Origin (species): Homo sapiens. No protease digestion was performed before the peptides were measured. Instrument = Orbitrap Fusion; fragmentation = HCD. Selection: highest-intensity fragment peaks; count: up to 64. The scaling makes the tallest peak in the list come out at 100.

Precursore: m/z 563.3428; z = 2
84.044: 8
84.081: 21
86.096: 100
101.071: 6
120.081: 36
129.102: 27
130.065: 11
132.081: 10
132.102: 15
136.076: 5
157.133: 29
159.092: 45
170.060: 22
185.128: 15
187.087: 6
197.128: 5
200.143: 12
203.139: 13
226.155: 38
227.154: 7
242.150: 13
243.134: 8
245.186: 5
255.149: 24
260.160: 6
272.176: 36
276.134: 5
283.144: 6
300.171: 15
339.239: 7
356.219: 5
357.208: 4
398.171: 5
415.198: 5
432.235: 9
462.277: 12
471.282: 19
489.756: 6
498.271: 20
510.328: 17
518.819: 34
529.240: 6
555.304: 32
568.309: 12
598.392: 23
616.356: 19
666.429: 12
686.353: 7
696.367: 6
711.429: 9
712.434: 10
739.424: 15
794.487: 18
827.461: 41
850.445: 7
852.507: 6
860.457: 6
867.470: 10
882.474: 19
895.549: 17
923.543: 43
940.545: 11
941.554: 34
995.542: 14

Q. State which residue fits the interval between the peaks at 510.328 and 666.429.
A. Gap of 156.101 observed, consistent with residue mass 156.101 for arginine (R).

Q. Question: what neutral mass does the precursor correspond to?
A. That works out to 1124.671 Da: (m/z − 1.00728) × 2.

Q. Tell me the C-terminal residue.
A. It is alanine (A).

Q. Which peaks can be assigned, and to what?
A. 203.14 = y2, 510.33 = y5, 666.43 = y6, 794.49 = y7, 941.55 = y8, 471.28 = y8 2+, 185.13 = b2, 616.36 = b5, 357.21 = b6 2+, 923.54 = b8, 462.28 = b8 2+, 518.82 = b9 2+, 300.17 = b5-NH3 2+, 157.13 = a2, 895.55 = a8, 432.24 = FQR internal, 84.04 = imm Q-NH3, 86.10 = imm L/I, 101.07 = imm Q, 120.08 = imm F

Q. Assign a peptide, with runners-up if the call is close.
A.
1. ALFQRPPLIA (99%)
Probably co-isolated: WLDNPKIQL/2 at m/z 563.82, with 132.10 = y1, 260.16 = y2, 415.20 = b3, 529.24 = b4, 598.39 = y5, 712.43 = y6, 827.46 = y7, 867.47 = b7, 940.55 = y8